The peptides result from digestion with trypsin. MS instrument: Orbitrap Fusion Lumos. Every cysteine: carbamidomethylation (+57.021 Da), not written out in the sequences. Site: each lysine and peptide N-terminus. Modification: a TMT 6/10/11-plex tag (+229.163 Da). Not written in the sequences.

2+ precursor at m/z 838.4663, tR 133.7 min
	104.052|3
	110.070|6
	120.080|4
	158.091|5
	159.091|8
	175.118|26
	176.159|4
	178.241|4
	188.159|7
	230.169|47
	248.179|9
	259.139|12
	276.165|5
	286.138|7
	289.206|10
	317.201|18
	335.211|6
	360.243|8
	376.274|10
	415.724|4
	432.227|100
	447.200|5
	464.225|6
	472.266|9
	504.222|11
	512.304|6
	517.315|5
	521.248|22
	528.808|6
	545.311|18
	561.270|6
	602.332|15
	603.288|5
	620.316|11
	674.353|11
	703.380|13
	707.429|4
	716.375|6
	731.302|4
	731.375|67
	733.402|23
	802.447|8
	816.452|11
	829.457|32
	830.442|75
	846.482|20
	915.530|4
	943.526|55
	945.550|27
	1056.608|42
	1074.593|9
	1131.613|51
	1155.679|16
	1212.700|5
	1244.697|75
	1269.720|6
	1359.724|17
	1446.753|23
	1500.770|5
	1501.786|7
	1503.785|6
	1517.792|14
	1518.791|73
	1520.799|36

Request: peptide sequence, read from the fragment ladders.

The neutral mass of the precursor (m/z 838.4663, 2+) is 1674.918 Da.

y series read C-terminus first; origin at water plus a proton (19.018):
y1 175.118: +156.100 = R
y2 276.165: +101.047 = T
y4 464.225: +188.060 = a gap, perhaps G + M, or S + T
y5 521.248: +57.023 = G
y6 620.316: +99.068 = V
y7 733.402: +113.086 = L/I
y8 846.482: +113.080 = L/I
y9 945.550: +99.068 = V
y10 1074.593: +129.043 = E
y11 1131.613: +57.020 = G
y12 1244.697: +113.084 = L/I
y13 1359.724: +115.027 = D
The whole peptide (MH+) lies 316.20 above the last y ion, matching S with the terminal +229.16

Beginning at a proton (1.007), read the b ions from the N-terminus:
b1 317.201: +316.194 = S with the terminal +229.16
b2 432.227: +115.026 = D
b3 545.311: +113.084 = L/I
b4 602.332: +57.021 = G
b5 731.375: +129.043 = E
b6 830.442: +99.067 = V
b7 943.526: +113.084 = L/I
b8 1056.608: +113.082 = L/I
b9 1155.679: +99.071 = V
b10 1212.700: +57.021 = G
b11 1269.720: +57.020 = G
Spacing between the final b ion and MH+ minus water: 388.19 = an unresolved gap

Across the two ladders, b 1269.720 to the complement of y 276.165: 131.05 = M

It matches SDIGEVILVGGMTR, which is 1674.918 Da by calculation. Caveat: nothing in these steps tells L from I.

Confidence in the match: 0.99
Fragment annotation: y1 = 175.118; y2 = 276.165; y4 = 464.225; y5 = 521.248; y6 = 620.316; y7 = 733.402; y8 = 846.482; y9 = 945.550; y10 = 1074.593; y11 = 1131.613; y12 = 1244.697; y13 = 1359.724; b1 = 317.201; b2 = 432.227; b3 = 545.311; b4 = 602.332; b5 = 731.375; b6 = 830.442; b7 = 943.526; b8 = 1056.608; b9 = 1155.679; b10 = 1212.700; b11 = 1269.720; y1-NH3 = 158.091; y2-NH3 = 259.139; y4-NH3 = 447.200; y5-NH3 = 504.222; y6-NH3 = 603.288; y7-NH3 = 716.375; a1 = 289.206; a3 = 517.315; a5 = 703.380; a6 = 802.447; a7 = 915.530; prec-H2O++ = 829.457; internal DIG = 286.138; imm. M = 104.052; cleaved tag = 230.169